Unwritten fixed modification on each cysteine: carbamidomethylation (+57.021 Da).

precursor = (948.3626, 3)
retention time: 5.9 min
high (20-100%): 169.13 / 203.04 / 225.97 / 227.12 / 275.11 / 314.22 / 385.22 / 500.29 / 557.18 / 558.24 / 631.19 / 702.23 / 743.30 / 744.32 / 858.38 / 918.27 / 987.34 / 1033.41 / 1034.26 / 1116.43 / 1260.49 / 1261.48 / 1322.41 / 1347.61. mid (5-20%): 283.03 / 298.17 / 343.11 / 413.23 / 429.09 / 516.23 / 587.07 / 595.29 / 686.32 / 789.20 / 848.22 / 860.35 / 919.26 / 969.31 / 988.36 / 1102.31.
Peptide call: APESSDDSEDSSDSSSGSEEDGEGPQGAK
How sure: almost certain, 99%
Mods: none; Precursor error: +0.1 ppm; Explained intensity: 74%; Backbone bonds with an ion: 18 of 28; Protein match: Treacle protein (TCOF1, Q13428); Protein's organism: Homo sapiens
Ions assigned:
mz,ion
169.13,b2
275.11,y3
298.17,b3
385.22,b4 or y4-18
500.29,y5
557.18,y6
558.24,y6 iso1
587.07,b6
631.19,y13(2+)
686.32,y7
702.23,b7
743.30,y8
744.32,y8 iso1
789.20,b8
858.38,y9
918.27,b9
919.26,b9 iso1
969.31,y10-18
987.34,y10
988.36,y10 iso1
1033.41,b10
1034.26,b10 iso1
1102.31,b11-18
1116.43,y11
1260.49,y13
1322.41,b13
1347.61,y14

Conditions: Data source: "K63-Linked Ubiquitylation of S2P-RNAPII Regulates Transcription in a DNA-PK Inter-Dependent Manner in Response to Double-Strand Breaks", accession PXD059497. Species sampled: Homo sapiens. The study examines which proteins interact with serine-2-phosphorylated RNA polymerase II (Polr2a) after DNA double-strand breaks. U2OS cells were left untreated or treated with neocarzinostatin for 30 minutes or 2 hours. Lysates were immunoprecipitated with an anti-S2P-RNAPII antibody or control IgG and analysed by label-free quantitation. The sample: strain: U2OS; material: cell lysate immunoprecipitate; treatment: neocarzinostatin; time: 2 h; antibody: control IgG; extract: immunoprecipitation, on-bead digestion. Digestion enzyme: trypsin. Fragment spectra were generated by HCD and measured on Orbitrap Fusion Lumos. Expect fragment mass errors of up to 0.5 m/z.